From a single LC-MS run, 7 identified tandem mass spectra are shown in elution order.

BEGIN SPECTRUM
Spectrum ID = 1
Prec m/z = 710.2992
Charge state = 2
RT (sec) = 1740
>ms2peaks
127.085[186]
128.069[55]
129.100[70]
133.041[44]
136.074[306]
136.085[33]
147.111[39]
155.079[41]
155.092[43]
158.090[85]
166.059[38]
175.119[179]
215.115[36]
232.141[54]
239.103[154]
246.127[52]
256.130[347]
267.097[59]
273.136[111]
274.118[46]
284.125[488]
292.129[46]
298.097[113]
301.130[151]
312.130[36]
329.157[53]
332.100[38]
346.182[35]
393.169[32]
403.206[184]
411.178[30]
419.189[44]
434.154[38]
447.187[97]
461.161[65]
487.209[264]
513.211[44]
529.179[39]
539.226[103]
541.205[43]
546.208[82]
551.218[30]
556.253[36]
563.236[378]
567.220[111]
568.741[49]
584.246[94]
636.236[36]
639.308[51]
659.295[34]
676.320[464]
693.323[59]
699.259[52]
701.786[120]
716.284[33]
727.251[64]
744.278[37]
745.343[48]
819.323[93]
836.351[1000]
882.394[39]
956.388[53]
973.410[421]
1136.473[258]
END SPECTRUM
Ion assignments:
- y1 +R, 175.12
- y2 +G, 232.14
- y3 +N, 346.18
- y4 +G, 403.21
- y5 +C[Carbamidomethyl], 563.24
- y6 +I, 676.32
- y7 +C[Carbamidomethyl], 836.35
- y8 +H, 973.41
- y8++, 487.21
- y9 +Y, 1136.47
- y9++, 568.74
- b1 +[Delta:H(2)C(2)]-Q, 155.08
- b2 +E, 284.13
- b3 +Y, 447.19
- b4 +H, 584.25
- b5 +C[Carbamidomethyl], 744.28
- y1-NH3, 158.09
- y2-NH3, 215.12
- y3-NH3, 329.16
- y5-NH3, 546.21
- y6-NH3, 659.30
- y7-NH3, 819.32
- y8-NH3, 956.39
- b2-NH3, 267.10
- b4-NH3, 567.22
- b5-NH3, 727.25
- a1, 127.09
- a2, 256.13
- a3, 419.19
- a4, 556.25
- a5, 716.28
- prec-NH3++, 701.79
- internal YH-CO, 273.14
- internal HC[Carbamidomethyl], 298.10
- internal YH, 301.13
- internal C[Carbamidomethyl]GN, 332.10
- internal HC[Carbamidomethyl]I, 411.18
- internal C[Carbamidomethyl]IC[Carbamidomethyl], 434.15
- internal YHC[Carbamidomethyl], 461.16
- imm. Y, 136.07
Match: [Delta:H(2)C(2)]-QEYHC[Carbamidomethyl]IC[Carbamidomethyl]GNGR - 90%
Bond coverage: 10 of 10
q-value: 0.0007

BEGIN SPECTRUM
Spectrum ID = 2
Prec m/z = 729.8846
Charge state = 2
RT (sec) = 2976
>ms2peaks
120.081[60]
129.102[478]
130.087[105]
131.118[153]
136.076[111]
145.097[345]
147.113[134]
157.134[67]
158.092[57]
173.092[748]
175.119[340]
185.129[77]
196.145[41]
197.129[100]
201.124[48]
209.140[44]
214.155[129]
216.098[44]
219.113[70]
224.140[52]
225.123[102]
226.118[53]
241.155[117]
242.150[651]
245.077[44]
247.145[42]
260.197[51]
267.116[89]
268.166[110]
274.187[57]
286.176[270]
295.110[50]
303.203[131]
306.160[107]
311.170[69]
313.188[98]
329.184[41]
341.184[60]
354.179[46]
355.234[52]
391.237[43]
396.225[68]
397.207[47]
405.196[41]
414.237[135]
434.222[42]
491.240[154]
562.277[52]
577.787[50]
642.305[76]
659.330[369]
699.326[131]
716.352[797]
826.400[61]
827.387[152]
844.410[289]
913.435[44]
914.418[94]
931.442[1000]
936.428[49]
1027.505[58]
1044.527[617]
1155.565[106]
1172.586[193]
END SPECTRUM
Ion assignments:
- y1 +R, 175.12
- y2 +M, 306.16
- y3 +Q, 434.22
- y4 +G, 491.24
- y5 +A, 562.28
- y6 +P, 659.33
- y7 +G, 716.35
- y8 +Q, 844.41
- y9 +S, 931.44
- y10 +L, 1044.53
- y11 +Q, 1172.59
- b2 +TA, 173.09
- b3 +L, 286.18
- b4 +Q, 414.24
- y1-NH3, 158.09
- y6-NH3, 642.31
- y7-NH3, 699.33
- y8-NH3, 827.39
- y9-H2O, 913.44
- y9-NH3, 914.42
- y10-NH3, 1027.51
- y11-NH3, 1155.57
- y11-H2O++, 577.79
- b3-H2O, 268.17
- b4-H2O, 396.23
- b4-NH3, 397.21
- a2, 145.10
- internal AL-CO, 157.13
- internal AL, 185.13
- internal LS, 201.12
- internal LQ-CO, 214.16
- internal SQ, 216.10
- internal GPA, 226.12
- internal LQ, 242.15
- internal QLS-H2O, 311.17
- internal ALQ, 313.19
- internal QLS, 329.18
- internal QGPA, 354.18
- internal LQL, 355.23
Match: TALQLSQGPAGQMR selected as M+1 - 99%
Bond coverage: 12 of 13
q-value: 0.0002

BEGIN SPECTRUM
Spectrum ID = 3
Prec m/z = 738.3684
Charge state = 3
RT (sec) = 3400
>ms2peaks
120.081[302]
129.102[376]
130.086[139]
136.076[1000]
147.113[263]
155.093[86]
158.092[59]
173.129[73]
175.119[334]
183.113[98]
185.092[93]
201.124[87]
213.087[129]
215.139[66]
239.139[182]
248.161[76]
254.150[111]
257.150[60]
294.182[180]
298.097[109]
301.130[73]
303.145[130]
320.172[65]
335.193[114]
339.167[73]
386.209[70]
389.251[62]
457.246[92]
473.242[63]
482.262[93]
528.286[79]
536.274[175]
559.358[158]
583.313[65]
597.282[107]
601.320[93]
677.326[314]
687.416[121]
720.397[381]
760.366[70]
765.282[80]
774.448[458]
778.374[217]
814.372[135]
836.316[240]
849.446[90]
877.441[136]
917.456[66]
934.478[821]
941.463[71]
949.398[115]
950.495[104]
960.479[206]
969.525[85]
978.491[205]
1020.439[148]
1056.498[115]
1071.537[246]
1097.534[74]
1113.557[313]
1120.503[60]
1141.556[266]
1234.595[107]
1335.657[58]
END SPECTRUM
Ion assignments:
- y1 +R, 175.12
- y3 +TL, 389.25
- y5 +GL, 559.36
- y6 +Q, 687.42
- y7 +S, 774.45
- y8 +C[Carbamidomethyl], 934.48
- y9 +H, 1071.54
- y9++, 536.27
- y10 +Y, 1234.60
- y11 +T, 1335.66
- b2 +YR, 320.17
- b5 +LED, 677.33
- b5++, 339.17
- b6 +T, 778.37
- b7 +V, 877.44
- b8 +T, 978.49
- b9 +Y, 1141.56
- y1-NH3, 158.09
- y8-NH3, 917.46
- b2-NH3, 303.15
- b6-H2O, 760.37
- b8-H2O, 960.48
- a7, 849.45
- a8, 950.50
- a9, 1113.56
- internal TV-CO, 173.13
- internal TV-H2O, 183.11
- internal TV, 201.12
- internal LT, 215.14
- internal HC[Carbamidomethyl], 298.10
- internal YH, 301.13
- imm. Y, 136.08
Match: YRLEDTVTYHC[Carbamidomethyl]SQGLTLR selected as M+1 - 99%
Bond coverage: 12 of 17
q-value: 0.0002

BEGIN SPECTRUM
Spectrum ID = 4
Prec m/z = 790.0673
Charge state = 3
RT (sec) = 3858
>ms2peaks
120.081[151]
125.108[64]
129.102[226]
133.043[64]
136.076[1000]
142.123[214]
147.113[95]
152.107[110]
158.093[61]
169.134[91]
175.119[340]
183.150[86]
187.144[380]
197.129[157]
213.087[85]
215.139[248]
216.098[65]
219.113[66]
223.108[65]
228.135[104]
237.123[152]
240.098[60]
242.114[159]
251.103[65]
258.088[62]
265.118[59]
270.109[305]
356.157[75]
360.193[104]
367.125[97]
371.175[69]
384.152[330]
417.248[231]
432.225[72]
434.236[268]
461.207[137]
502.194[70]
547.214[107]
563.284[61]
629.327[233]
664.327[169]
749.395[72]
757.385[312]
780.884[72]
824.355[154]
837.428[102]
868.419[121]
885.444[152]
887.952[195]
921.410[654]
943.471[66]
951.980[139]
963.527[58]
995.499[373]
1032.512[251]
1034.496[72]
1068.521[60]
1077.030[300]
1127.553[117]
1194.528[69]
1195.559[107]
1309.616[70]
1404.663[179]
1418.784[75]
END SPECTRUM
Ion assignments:
- y1 +R, 175.12
- y4 +GTT, 434.24
- y5 +E, 563.28
- y6 +T, 664.33
- y7 +C[Carbamidomethyl], 824.36
- y8 +P, 921.41
- y8++, 461.21
- y9 +L, 1034.50
- y10 +C[Carbamidomethyl], 1194.53
- y12 +PI, 1404.66
- y13++ +R, 780.88
- y14++ +L, 837.43
- y15++ +T, 887.95
- y16++ +Q, 951.98
- y17++ +S, 995.50
- y18++ +Y, 1077.03
- y19++ +T, 1127.55
- b2 +LT, 215.14
- b8, 963.53
- y1-NH3, 158.09
- y16-NH3++, 943.47
- y18-NH3++, 1068.52
- b2-H2O, 197.13
- b3-H2O, 360.19
- a2, 187.14
- internal SQ, 216.10
- internal YS-CO, 223.11
- internal TY-CO, 237.12
- internal YS, 251.10
- internal TY, 265.12
- internal PIC[Carbamidomethyl], 371.18
- imm. C(cam), 133.04
- imm. Y, 136.08
Match: LTYSQTLRPIC[Carbamidomethyl]LPC[Carbamidomethyl]TEGTTR selected as M+1 - 99%
Bond coverage: 16 of 19
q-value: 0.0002

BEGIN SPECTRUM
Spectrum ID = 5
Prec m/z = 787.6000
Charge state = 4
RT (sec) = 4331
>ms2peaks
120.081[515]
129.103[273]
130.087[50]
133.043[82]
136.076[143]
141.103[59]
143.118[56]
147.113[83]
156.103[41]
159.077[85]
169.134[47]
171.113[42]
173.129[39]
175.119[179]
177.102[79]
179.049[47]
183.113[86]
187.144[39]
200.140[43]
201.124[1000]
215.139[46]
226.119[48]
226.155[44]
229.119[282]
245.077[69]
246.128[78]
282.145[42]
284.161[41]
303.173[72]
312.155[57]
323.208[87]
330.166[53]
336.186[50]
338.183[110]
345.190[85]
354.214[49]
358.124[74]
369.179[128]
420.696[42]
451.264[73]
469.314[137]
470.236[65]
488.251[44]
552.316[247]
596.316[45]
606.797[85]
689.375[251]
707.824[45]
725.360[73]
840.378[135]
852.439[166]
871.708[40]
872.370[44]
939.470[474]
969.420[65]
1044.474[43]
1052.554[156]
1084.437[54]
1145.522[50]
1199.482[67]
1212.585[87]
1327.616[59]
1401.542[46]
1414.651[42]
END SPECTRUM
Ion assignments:
- y1 +R, 175.12
- y2 +Y, 338.18
- y3 +I, 451.26
- y4 +T, 552.32
- y5 +H, 689.38
- y5++, 345.19
- y6 +Y, 852.44
- y7 +S, 939.47
- y7++, 470.24
- y8 +I, 1052.55
- y9 +C[Carbamidomethyl], 1212.59
- y9++, 606.80
- y10 +D, 1327.62
- y11 +S, 1414.65
- y11++, 707.82
- y21+++, 871.71
- b2 +DL, 229.12
- b3 +T, 330.17
- y5-H2O++, 336.19
- b3-H2O, 312.16
- b4-H2O, 369.18
- a2, 201.12
- internal TG, 159.08
- internal LT-CO, 187.14
- internal LT, 215.14
- internal ED, 245.08
- internal PDRLN, 596.32
- internal PDRLNE, 725.36
- imm. F, 120.08
- imm. C(cam), 133.04
- imm. Y, 136.08
Match: DLTGFPDRLNEDEDDSDC[Carbamidomethyl]ISYHTIYR selected as M+1 - 98%
Bond coverage: 14 of 25
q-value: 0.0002

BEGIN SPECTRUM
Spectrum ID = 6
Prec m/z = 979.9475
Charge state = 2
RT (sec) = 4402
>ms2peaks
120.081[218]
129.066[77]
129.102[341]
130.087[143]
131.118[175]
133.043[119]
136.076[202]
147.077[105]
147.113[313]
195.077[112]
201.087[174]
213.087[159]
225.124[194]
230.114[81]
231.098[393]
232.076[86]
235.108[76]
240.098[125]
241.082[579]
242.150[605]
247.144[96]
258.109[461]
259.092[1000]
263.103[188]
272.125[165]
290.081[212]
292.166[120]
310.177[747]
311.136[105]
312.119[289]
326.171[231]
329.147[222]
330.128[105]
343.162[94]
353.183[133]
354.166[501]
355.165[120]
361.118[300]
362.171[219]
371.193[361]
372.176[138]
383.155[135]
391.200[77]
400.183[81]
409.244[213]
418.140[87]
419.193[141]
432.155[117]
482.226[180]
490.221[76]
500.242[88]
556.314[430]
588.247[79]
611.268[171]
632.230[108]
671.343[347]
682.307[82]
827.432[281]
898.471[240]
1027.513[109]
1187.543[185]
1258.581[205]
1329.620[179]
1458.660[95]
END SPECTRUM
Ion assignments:
- y1 +K, 147.11
- y2 +Y, 310.18
- y3 +V, 409.24
- y4 +F, 556.31
- y5 +D, 671.34
- y7 +GV, 827.43
- y8 +A, 898.47
- y9 +E, 1027.51
- y10 +C[Carbamidomethyl], 1187.54
- y11 +A, 1258.58
- y12 +A, 1329.62
- y13 +E, 1458.66
- b2 +EE, 259.09
- b3 +L, 372.18
- b4 +Q, 500.24
- y1-H2O, 129.10
- y1-NH3, 130.09
- y2-H2O, 292.17
- b2-H2O, 241.08
- b3-H2O, 354.17
- b4-H2O, 482.23
- b5-H2O, 611.27
- b6-H2O, 682.31
- a2, 231.10
- internal AG, 129.07
- internal EA, 201.09
- internal QE-CO, 230.11
- internal AC[Carbamidomethyl], 232.08
- internal DF-CO, 235.11
- internal QE-H2O, 240.10
- internal LQ, 242.15
- internal FV, 247.14
- internal QE, 258.11
- internal DF, 263.10
- internal EAA, 272.13
- internal C[Carbamidomethyl]E, 290.08
- internal QEA-H2O, 311.14
- internal QEA, 329.15
- internal AGVD, 343.16
- internal ELQ-H2O, 353.18
- internal AC[Carbamidomethyl]E, 361.12
- internal VDF, 362.17
- internal ELQ, 371.19
- internal QEAA, 400.18
- internal C[Carbamidomethyl]EAG, 418.14
- internal GVDF, 419.19
- internal EAAC[Carbamidomethyl], 432.16
- imm. F, 120.08
- imm. C(cam), 133.04
- imm. Y, 136.08
Match: EELQEAAC[Carbamidomethyl]EAGVDFVYK selected as M+1 - 99%
Bond coverage: 14 of 16
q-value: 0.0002

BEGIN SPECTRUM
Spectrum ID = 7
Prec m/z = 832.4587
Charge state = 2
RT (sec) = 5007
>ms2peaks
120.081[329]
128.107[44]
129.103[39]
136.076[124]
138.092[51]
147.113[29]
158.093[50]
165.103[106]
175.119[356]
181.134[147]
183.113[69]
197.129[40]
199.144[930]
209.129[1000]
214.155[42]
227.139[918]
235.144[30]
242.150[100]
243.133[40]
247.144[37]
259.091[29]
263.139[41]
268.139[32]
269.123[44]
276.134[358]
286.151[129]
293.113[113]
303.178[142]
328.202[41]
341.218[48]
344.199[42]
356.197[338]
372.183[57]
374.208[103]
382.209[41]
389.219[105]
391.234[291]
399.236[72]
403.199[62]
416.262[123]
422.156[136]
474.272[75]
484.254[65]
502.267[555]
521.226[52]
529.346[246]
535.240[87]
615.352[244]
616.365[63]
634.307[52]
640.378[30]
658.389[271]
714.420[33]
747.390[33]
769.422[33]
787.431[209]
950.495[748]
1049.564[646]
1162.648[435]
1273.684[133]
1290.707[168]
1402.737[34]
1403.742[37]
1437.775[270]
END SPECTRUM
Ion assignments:
- y1 +R, 175.12
- y2 +Q, 303.18
- y3 +L, 416.26
- y4 +L, 529.35
- y5 +E, 658.39
- y6 +E, 787.43
- y7 +Y, 950.50
- y8 +V, 1049.56
- y9 +L, 1162.65
- y10 +Q, 1290.71
- y11 +F, 1437.78
- b2 +[Delta:H(2)C(2)]-VT, 227.14
- b3 +F, 374.21
- b4 +Q, 502.27
- b5 +L, 615.35
- b6 +V, 714.42
- y1-NH3, 158.09
- y2-NH3, 286.15
- y3-NH3, 399.24
- y5-H2O, 640.38
- y6-H2O, 769.42
- y10-NH3, 1273.68
- b2-H2O, 209.13
- b3-H2O, 356.20
- b4-H2O, 484.25
- a2, 199.14
- a4, 474.27
- internal QL-CO, 214.16
- internal VY-CO, 235.14
- internal QL, 242.15
- internal EL, 243.13
- internal EE, 259.09
- internal VY, 263.14
- internal FQ, 276.13
- internal YE, 293.11
- internal QLV, 341.22
- internal FQL, 389.22
- internal YEE, 422.16
- internal VYEE, 521.23
- internal YEEL, 535.24
- imm. F, 120.08
- imm. Y, 136.08
Match: [Delta:H(2)C(2)]-VTFQLVYEELLQR - 85%
Bond coverage: 11 of 12
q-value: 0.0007

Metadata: Digest: trypsin. The instrument was Q Exactive, and the fragmentation method was HCD.